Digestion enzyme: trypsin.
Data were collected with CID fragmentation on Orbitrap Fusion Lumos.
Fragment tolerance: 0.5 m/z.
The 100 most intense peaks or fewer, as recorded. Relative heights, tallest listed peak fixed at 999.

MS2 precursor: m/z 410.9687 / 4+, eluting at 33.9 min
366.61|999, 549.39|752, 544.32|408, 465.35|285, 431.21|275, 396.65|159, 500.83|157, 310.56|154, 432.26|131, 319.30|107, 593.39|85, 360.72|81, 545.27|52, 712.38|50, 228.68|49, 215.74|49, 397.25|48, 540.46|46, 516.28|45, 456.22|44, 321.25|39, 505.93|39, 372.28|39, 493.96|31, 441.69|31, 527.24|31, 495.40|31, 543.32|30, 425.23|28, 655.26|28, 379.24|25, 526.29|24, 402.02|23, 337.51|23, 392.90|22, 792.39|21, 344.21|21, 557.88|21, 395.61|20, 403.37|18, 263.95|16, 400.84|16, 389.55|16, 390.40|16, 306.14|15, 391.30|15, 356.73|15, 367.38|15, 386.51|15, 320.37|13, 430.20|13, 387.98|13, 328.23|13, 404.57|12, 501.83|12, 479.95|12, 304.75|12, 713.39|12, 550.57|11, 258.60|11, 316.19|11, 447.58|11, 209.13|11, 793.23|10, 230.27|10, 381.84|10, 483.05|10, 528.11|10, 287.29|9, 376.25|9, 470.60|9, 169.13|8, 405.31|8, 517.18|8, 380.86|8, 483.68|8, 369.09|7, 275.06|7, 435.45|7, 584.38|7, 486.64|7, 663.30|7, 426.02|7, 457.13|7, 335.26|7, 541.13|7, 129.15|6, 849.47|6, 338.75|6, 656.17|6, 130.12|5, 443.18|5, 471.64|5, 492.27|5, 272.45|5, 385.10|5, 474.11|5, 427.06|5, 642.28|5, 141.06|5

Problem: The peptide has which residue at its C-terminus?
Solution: R = arginine.

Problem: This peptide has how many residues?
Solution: It has 14 residues.

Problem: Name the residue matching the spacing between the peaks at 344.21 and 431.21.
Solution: Taking the difference yields 87.00, in agreement with serine (S), residue mass 87.03.

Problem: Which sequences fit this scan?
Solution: [+229.1629]-GGSLPAHHQAHGSR
Est. probability: 99%
Other contenders: none

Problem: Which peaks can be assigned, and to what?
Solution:
y4 2+	228.68
y8 3+	310.56
y3	319.30
b2	344.21
y10-H2O 3+	360.72
y10 3+	366.61
y7 2+	396.65
b7 2+	425.23
b3	431.21
y4	456.22
y4 M+1	457.13
y8 2+	465.35
b8 2+	493.96
y9 2+	500.83
a4	516.28
b4-H2O	526.29
y5	527.24
y5 M+1	528.11
b4	544.32
b4 M+1	545.27
y10 2+	549.39
b9 2+	557.88
b10 2+	593.39
y6	655.26
y6 M+1	656.17
b6	712.38
b6 M+1	713.39
y7	792.39
y7 M+1	793.23

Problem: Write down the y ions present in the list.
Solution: y3, y4, y5, y6, y7, y8, y9 and y10.

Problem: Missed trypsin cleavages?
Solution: No site was missed.

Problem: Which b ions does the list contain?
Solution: b2, b3, b4, b6, b7, b8, b9 and b10.